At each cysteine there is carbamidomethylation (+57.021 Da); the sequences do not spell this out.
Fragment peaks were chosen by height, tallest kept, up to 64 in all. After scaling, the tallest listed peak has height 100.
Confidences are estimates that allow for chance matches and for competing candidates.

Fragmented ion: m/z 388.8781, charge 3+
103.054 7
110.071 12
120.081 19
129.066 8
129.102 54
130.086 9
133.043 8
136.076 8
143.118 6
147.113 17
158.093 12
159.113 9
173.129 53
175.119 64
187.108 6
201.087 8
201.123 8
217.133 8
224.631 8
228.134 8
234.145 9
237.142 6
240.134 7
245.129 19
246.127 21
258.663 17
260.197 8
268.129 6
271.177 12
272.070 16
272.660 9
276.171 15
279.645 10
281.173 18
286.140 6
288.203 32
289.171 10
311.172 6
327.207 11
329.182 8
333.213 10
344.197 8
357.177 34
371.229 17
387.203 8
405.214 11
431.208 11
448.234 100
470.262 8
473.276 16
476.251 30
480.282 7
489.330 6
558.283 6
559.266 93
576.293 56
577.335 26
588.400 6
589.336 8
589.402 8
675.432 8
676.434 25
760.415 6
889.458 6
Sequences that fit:
1) FKEALQCIR (prob. 0.99)
Modified residues: only the fixed ones
Elemental formula: C51H85N15O14S
Share of listed intensity explained: 48%
Backbone bonds with an ion: 7 of 8
From protein: Oxidoreductase, YkgE/YkgF-like (SMUL_1318, A0AA86ALB8)
Measured neutral mass: 1163.612 Da
Order not shown by the fragments: F1-K2
Fragment assignments: 120.08 immonium F, 133.04 immonium C(cam), 158.09 y1-NH3, 175.12 y1, 201.09 int(EA), 271.18 y2-NH3, 276.17 b2, 288.20 y2, 311.17 int(KEA-H2O), 329.18 int(KEA), 387.20 b3-H2O, 405.21 b3, 431.21 y3-NH3, 448.23 y3, 476.25 b4, 558.28 y4-H2O, 559.27 y4-NH3, 576.29 y4, 589.34 b5, 760.42 y6, 889.46 y7

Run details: Organisms in this study: Sulfurospirillum multivorans and Sulfurospirillum cavolei NBRC 109482. Sample details: material: cells; extract: crude extract, short SDS gel cleanup. Proteolytic enzyme: trypsin. The instrument in this experiment was Orbitrap Fusion; ions were fragmented by HCD.